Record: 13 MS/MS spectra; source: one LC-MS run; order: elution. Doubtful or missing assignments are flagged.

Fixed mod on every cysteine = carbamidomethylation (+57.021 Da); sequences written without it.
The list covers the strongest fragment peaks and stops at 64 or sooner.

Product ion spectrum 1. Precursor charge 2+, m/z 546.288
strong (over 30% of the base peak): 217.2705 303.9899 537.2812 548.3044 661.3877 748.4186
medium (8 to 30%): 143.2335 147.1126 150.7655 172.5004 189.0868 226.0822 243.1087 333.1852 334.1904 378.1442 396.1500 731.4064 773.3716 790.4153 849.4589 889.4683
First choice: QNTSLSNTVK, probability 0.99
Backbone bonds with an ion: 5 of 9
Measured neutral mass: 1090.561 Da
Fragment assignments: y1 (147.1126) | internal TS (189.0868) | b2-NH3 (226.0822) | b2 (243.1087) | precursor-H2O++ (537.2812) | y5 (548.3044) | y6 (661.3877) | y7 (748.4186) | y8 (849.4589)

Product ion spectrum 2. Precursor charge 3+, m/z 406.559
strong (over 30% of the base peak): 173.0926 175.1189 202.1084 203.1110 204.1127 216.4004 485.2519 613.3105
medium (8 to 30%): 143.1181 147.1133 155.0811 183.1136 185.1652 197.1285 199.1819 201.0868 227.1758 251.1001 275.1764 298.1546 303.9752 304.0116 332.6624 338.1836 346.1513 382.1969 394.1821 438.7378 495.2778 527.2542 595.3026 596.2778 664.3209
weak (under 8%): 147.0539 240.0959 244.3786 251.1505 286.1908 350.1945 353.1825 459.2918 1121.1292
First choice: EVLLVHENHK, probability 0.90
Backbone bonds with an ion: 6 of 9
Measured neutral mass: 1216.655 Da
Fragment assignments: y1 (147.1133) | y5++ (332.6624) | y6++ (382.1969) | y7++ (438.7378) | y8++ (495.2778) | y4 (527.2542) | y5 (664.3209)

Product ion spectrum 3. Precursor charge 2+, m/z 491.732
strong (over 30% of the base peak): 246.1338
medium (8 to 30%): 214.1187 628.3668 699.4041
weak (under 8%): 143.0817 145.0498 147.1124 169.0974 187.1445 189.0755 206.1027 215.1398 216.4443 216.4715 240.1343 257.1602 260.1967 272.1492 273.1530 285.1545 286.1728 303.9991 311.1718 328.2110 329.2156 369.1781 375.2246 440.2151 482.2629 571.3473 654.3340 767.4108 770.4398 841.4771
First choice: LEM(+15.99)DSMLK, probability 0.60; alternatively LEMDSM(+15.99)LK, probability 0.30
The peaks do not settle the modification site.
Measured neutral mass: 981.449 Da
Fragment assignments for the leading candidate: y1 (147.1124) | a2 (215.1398) | y2 (260.1967)

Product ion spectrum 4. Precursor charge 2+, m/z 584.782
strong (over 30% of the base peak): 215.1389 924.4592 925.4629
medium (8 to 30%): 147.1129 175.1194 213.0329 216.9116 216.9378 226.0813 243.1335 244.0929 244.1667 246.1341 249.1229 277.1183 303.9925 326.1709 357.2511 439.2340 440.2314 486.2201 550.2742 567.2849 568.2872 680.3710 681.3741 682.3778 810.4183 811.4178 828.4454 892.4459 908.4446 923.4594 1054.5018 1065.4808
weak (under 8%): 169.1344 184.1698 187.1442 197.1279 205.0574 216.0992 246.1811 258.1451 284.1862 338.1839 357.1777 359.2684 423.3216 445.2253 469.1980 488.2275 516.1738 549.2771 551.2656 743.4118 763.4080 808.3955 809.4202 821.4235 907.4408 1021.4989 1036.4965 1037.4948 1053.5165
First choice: FEEM(+15.99)QEIVK, probability 0.90
Backbone bonds with an ion: 6 of 8
Measured neutral mass: 1167.549 Da
Fragment assignments: y1 (147.1129) | y2 (246.1811) | a2 (249.1229) | b2 (277.1183) | y3 (359.2684) | y6 (763.4080) | y7-CH4SO (828.4454) | y7 (892.4459) | y8 (1021.4989)

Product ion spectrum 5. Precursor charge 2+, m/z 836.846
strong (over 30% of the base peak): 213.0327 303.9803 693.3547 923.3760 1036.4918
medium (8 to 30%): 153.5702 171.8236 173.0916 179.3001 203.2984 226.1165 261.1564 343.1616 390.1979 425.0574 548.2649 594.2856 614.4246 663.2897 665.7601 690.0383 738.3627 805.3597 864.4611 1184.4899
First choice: LDNM(+15.99)M(+15.99)IEMDGTENK, probability 0.90
Backbone bonds with an ion: 6 of 13
Measured neutral mass: 1671.677 Da
Fragment assignments: y2 (261.1564) | b3 (343.1616) | y3 (390.1979) | y5 (548.2649) | y6 (663.2897) | y11++ (665.7601) | y8 (923.3760)

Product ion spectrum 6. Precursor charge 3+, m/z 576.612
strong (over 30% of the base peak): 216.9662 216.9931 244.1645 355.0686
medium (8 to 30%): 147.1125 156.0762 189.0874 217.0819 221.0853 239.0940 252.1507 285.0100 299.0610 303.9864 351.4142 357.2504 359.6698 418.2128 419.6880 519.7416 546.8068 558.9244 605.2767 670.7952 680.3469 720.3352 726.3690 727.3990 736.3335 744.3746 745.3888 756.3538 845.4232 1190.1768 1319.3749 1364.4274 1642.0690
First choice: QEHQVNFTEEELPK, probability 0.90
Backbone bonds with an ion: 6 of 13
Measured neutral mass: 1726.814 Da
Fragment assignments: y1 (147.1125) | y2 (244.1645) | y3 (357.2504) | b6-H2O++ (359.6698) | y6-H2O (726.3690) | b6 (736.3335) | y6 (744.3746) | y7 (845.4232)

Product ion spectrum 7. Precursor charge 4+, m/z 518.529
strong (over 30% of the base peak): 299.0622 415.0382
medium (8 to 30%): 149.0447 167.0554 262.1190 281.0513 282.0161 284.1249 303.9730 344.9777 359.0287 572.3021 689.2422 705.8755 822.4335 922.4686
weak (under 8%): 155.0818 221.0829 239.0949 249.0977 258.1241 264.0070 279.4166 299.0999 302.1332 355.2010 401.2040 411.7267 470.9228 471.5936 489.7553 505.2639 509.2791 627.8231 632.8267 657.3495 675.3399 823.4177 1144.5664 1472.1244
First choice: VDSVIFPGLPSHPQHELAK, probability 0.90
Backbone bonds with an ion: 6 of 18
Measured neutral mass: 2070.087 Da
Fragment assignments: b3-H2O (284.1249) | b3 (302.1332) | b4 (401.2040) | y7++ (411.7267) | y13+++ (470.9228) | y10++ (572.3021) | y12++ (657.3495) | y13++ (705.8755) | y7 (822.4335)

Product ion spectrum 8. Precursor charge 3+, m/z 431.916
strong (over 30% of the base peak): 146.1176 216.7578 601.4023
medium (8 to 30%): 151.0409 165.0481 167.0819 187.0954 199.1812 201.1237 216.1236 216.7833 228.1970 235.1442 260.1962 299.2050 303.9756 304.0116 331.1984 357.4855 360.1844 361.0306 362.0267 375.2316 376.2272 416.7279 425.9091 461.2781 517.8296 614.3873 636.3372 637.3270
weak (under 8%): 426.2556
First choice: QMLGIHGLLPSK, probability 0.90
Backbone bonds with an ion: 4 of 11
Measured neutral mass: 1292.726 Da
Fragment assignments: y3 (331.1984) | b7-H2O++ (360.1844) | y7++ (376.2272) | b8-H2O++ (416.7279) | precursor-H2O+++ (425.9091) | y9++ (461.2781) | y6 (614.3873)

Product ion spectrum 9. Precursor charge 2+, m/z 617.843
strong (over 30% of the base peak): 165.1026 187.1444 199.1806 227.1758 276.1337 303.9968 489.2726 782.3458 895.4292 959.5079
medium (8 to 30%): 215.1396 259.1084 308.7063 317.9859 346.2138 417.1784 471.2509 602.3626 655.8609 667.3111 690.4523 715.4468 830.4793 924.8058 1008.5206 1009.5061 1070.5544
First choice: LLLIDYSQNR, probability 0.90
Backbone bonds with an ion: 4 of 9
Measured neutral mass: 1233.671 Da
Fragment assignments: a2 (199.1806) | b2 (227.1758) | y5 (667.3111) | y6 (782.3458) | y7 (895.4292) | y8 (1008.5206)

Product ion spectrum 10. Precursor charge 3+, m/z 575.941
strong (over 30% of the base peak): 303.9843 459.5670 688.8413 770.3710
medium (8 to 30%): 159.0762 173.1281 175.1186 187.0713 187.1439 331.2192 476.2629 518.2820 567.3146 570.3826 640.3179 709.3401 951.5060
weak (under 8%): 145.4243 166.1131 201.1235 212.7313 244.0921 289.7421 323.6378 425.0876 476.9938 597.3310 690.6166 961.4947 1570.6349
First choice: GEYPEDIFSIEDRR, probability 0.90
Backbone bonds with an ion: 6 of 13
Measured neutral mass: 1724.801 Da
Fragment assignments: a2 (159.0762) | y2++ (166.1131) | internal SI-CO (173.1281) | y1 (175.1186) | b2 (187.0713) | internal SI (201.1235) | y2 (331.2192) | y11+++ (459.5670) | y8++ (518.2820) | y10++ (640.3179) | y11++ (688.8413) | y12++ (770.3710)

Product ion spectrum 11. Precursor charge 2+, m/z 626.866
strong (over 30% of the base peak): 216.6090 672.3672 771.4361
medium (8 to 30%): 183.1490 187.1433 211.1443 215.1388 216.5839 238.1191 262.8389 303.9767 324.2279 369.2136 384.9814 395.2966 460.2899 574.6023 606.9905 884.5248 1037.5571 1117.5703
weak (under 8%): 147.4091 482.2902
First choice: ASPLLVPDTALR, probability 0.90
Backbone bonds with an ion: 4 of 11
Measured neutral mass: 1251.717 Da
Fragment assignments: internal PL-CO (183.1490) | internal PL (211.1443) | b3-H2O (238.1191) | internal PLL (324.2279) | b4 (369.2136) | y4 (460.2899) | b5 (482.2902) | y6 (672.3672) | y7 (771.4361) | y8 (884.5248)

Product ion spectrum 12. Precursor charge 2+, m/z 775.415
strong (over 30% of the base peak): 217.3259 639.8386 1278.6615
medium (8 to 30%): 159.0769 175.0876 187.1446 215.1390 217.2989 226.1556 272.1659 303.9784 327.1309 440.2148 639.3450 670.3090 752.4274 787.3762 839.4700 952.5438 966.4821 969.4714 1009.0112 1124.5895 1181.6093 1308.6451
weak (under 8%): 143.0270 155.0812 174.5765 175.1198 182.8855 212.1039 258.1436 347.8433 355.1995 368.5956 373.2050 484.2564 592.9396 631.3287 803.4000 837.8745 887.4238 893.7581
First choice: SALPGGDISLYTLSR, probability 0.99
Backbone bonds with an ion: 9 of 14
Measured neutral mass: 1548.815 Da
Fragment assignments: internal PG (155.0812) | b2 (159.0769) | y1 (175.1198) | internal TL-CO (187.1446) | internal PGG (212.1039) | internal TL (215.1390) | b3 (272.1659) | internal PGGD (327.1309) | internal PGGDI (440.2148) | y12-NH3++ (631.3287) | y5 (639.3450) | y12++ (639.8386) | y6 (752.4274) | y7 (839.4700) | y8 (952.5438) | y10 (1124.5895) | y11 (1181.6093) | y12 (1278.6615)

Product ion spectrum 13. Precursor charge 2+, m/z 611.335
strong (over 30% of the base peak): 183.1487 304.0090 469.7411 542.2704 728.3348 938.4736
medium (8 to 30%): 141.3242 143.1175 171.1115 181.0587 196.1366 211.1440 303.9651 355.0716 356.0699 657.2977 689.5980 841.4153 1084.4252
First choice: GLIPIADGFYR, probability 0.99
Backbone bonds with an ion: 6 of 10
Measured neutral mass: 1220.655 Da
Fragment assignments: a2 (143.1175) | b2 (171.1115) | internal IP-CO (183.1487) | internal IP (211.1440) | y8++ (469.7411) | y4 (542.2704) | y5 (657.2977) | y6 (728.3348) | y7 (841.4153) | y8 (938.4736)

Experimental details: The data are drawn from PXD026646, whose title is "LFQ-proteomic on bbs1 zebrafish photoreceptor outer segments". Organism of origin: Danio rerio. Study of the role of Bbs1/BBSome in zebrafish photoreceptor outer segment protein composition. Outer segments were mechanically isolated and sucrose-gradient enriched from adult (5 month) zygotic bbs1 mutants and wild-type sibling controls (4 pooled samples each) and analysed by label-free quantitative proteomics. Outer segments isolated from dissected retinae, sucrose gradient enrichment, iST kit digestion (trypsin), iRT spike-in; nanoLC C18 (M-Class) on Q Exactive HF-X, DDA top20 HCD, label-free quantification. Recorded for this sample: material: photoreceptor outer segments (retina); genotype: bbs1 knockout; time: adult, 5 months; extract: sucrose gradient enriched outer segments. Enzyme: trypsin. The peptide ions were fragmented by HCD.